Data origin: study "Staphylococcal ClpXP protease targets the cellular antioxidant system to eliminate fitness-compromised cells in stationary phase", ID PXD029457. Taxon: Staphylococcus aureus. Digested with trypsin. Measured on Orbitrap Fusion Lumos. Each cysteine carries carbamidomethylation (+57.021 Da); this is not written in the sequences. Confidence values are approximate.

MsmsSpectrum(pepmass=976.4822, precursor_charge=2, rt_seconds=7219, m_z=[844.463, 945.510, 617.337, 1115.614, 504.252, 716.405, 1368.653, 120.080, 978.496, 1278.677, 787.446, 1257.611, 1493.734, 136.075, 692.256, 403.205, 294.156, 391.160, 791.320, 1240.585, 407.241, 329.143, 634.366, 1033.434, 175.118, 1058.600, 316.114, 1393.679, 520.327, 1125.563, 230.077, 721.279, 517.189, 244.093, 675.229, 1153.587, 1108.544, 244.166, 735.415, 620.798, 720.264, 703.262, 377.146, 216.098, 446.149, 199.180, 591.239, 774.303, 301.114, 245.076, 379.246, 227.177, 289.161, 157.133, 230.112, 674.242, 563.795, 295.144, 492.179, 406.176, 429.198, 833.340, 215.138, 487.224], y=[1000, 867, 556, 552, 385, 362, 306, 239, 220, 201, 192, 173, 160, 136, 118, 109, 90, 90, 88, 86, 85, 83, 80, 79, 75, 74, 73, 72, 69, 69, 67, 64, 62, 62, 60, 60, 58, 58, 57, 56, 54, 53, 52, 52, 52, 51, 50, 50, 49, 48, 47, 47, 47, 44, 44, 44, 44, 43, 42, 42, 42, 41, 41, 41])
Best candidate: VGHLINTNEFDQFFAIS - 0.50; else VGHIINTNEFDQFFAIS - 0.50
The I/L forms fit the peaks equally well.
Observed mass: 1950.950 Da
Labelled peaks, assuming the first: 617.337 b6-NH3, 1368.653 b12, 120.080 F immonium, 978.496 b9, 294.156 b3, 391.160 int NEF, 1240.585 b11, 407.241 b4, 634.366 b6, 520.327 b5, 1125.563 b10, 1108.544 b10-NH3, 735.415 b7, 620.798 b11^2, 379.246 a4